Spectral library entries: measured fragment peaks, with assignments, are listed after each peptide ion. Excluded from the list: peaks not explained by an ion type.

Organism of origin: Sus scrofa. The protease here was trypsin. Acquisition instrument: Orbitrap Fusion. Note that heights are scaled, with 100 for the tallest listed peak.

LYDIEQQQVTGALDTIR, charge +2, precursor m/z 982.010
(175.119, 15) = y1
(201.123, 10) = VT internal
(249.160, 12) = a2
(277.155, 8) = b2
(389.252, 22) = y3
(392.182, 60) = b3
(477.273, 14) = a4
(504.277, 20) = y4
(505.270, 12) = b4
(521.229, 17) = YDIE internal
(617.363, 22) = y5
(634.307, 12) = b5
(688.398, 13) = y6
(745.422, 48) = y7
(762.362, 12) = b6
(846.469, 100) = y8
(890.419, 11) = b7
(945.538, 65) = y9
(1018.495, 8) = b8
(1056.571, 12) = y10-NH3
(1073.594, 63) = y10
(1184.626, 13) = y11-NH3
(1201.651, 61) = y11
(1312.688, 15) = y12-NH3
(1329.713, 47) = y12
(1458.757, 46) = y13
(1686.860, 9) = y15
Confidence in the match: 99%

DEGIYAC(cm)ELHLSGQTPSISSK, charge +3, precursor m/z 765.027
(217.082, 22) = a2
(234.145, 7) = y2
(245.077, 29) = b2
(284.088, 4) = b3-H2O
(302.099, 64) = b3
(321.177, 11) = y3
(387.188, 22) = a4
(415.183, 12) = b4
(618.347, 20) = y6
(621.325, 7) = y12 2+
(719.393, 7) = y7
(822.900, 16) = y15 2+
(858.418, 32) = y16 2+
(904.470, 14) = y9
(930.945, 7) = y17-H2O 2+
(931.445, 10) = y17-H2O 2+ isotope
(939.950, 100) = y17 2+
(991.507, 28) = y10
(996.493, 6) = y18 2+
(1025.001, 33) = y19 2+
(1104.589, 18) = y11
(1241.647, 15) = y12
(1354.721, 4) = y13
Confidence in the match: 99%